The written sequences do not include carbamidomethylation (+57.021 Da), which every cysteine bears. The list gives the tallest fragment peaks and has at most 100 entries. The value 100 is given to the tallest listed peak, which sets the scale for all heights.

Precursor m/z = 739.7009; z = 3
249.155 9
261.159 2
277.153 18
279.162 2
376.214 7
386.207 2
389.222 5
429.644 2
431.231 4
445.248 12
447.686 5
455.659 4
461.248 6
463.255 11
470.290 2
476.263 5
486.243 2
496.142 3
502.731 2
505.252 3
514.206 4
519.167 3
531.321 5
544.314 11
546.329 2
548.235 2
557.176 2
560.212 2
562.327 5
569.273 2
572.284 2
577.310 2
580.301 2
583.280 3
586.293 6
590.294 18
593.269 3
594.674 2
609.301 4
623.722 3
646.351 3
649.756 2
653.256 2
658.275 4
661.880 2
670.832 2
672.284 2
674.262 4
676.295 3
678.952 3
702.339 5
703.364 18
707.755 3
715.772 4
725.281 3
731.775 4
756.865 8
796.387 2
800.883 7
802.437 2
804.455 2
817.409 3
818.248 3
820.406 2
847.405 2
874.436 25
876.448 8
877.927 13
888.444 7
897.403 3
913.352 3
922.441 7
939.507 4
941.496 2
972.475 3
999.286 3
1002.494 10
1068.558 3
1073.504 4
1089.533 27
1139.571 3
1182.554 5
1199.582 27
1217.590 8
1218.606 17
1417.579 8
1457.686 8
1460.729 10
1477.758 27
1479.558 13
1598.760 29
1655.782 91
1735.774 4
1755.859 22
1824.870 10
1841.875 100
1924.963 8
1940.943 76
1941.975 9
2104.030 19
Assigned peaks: 531.321 y4+ | 646.351 y5+ +D | 802.437 y7+ +GV | 939.507 y8+ +H | 1068.558 y9+ +E | 1139.571 y10+ +A | 1598.760 y15+ | 1655.782 y16+ +G | 877.927 y17++ +V | 1841.875 y18+ +S | 1940.943 y19+ +V | 2104.030 y20+ +Y | 277.153 b2+ +IY | 463.255 b4+ +VS | 562.327 b5+ +V | 972.475 b19++ | 386.207 y3-NH3+ | 461.248 y8-H2O++ | 1824.870 y18-NH3+ | 445.248 b4-H2O+ | 544.314 b5-H2O+ | 249.155 a2+
Best candidate: IYVSVGSGSNNAEHGVDKEVR, 0.98
Modified residues: none
Molecular formula: C93H149N29O34
Theoretical neutral mass: 2216.0822 Da
Cleavages seen: 13 of 20
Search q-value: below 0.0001
Protein match: Glucose/arabinose dehydrogenase, beta-propeller fold (SAMN05444388_103413, A0A1M5LC69)
Organism: Flavobacterium johnsoniae
Neutral mass: 2216.081 Da
Probably mixed in: FIQSQGNIENATR, 2+, precursor 739.38. Ions: 261.159 b2+ | 389.222 b3+ | 590.294 y5+ | 874.436 y8+ | 1002.494 y9+ | 1089.533 y10+ | 1217.590 y11+

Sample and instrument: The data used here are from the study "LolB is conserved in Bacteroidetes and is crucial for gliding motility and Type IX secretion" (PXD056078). The sample analysed here came from Flavobacterium johnsoniae. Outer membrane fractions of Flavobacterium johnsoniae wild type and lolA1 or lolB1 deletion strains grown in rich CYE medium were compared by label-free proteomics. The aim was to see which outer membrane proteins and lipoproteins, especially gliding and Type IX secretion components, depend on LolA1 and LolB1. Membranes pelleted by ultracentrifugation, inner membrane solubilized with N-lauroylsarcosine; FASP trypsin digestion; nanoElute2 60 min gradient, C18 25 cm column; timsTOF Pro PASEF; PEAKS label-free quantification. The protein sample was treated with trypsin for digestion. The instrument in this experiment was timsTOF Pro.